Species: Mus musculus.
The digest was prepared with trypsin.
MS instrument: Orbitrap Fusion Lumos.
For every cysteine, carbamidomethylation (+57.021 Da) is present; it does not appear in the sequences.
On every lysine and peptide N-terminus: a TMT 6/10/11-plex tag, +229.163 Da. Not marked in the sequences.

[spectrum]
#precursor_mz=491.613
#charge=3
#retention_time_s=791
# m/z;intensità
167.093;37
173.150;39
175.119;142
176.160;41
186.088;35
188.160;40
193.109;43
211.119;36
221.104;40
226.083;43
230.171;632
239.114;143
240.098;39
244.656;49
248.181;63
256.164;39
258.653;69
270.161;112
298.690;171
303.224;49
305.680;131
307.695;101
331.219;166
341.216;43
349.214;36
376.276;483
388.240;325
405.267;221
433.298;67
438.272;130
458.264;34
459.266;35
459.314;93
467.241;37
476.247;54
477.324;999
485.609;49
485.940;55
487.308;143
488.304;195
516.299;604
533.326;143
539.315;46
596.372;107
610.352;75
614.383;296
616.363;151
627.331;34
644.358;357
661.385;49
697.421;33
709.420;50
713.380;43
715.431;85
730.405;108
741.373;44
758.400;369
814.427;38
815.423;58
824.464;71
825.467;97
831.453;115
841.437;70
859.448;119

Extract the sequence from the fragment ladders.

Charge 3+ and m/z 491.613 put the neutral mass of the precursor at 1471.817 Da.

y series, read from the C-terminus, beginning at water plus a proton (19.018):
y1 376.276: +357.258 = K(+229.16)
y2 477.324: +101.048 = T
y3 614.383: +137.059 = H
y4 715.431: +101.048 = T
Final y -> MH+: 757.39 = an unresolved gap

The b ladder begins at 1.007 (a proton) and is read from the N-terminus:
b1 331.219: +330.212 = T with the terminal +229.16
b2 388.240: +57.021 = G
b3 516.299: +128.059 = Q
b4 644.358: +128.059 = Q
b5 758.400: +114.042 = N
b6 859.448: +101.048 = T
Remainder from the last b ion to MH+ minus water: 595.37 = an unresolved gap

The assignment is TGQQNTHTK, and calculation gives its mass as 1471.815 Da.

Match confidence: near certain
Annotation: y1 at 376.276 | y2 at 477.324 | y3 at 614.383 | y3++ at 307.695 | y4 at 715.431 | b1 at 331.219 | b2 at 388.240 | b3 at 516.299 | b4 at 644.358 | b5 at 758.400 | b6 at 859.448 | y2-H2O at 459.314 | y3-H2O at 596.372 | y3-H2O++ at 298.690 | y4-H2O at 697.421 | y4-H2O++ at 349.214 | b4-NH3 at 627.331 | b5-NH3 at 741.373 | b6-H2O at 841.437 | a1 at 303.224 | a3 at 488.304 | a4 at 616.363 | a5 at 730.405 | a6 at 831.453 | precursor-H2O+++ at 485.609 | precursor-NH3+++ at 485.940 | int(GQ) at 186.088 | int(TH-CO) at 211.119 | int(TH-H2O) at 221.104 | int(TH) at 239.114 | intact tag at 230.171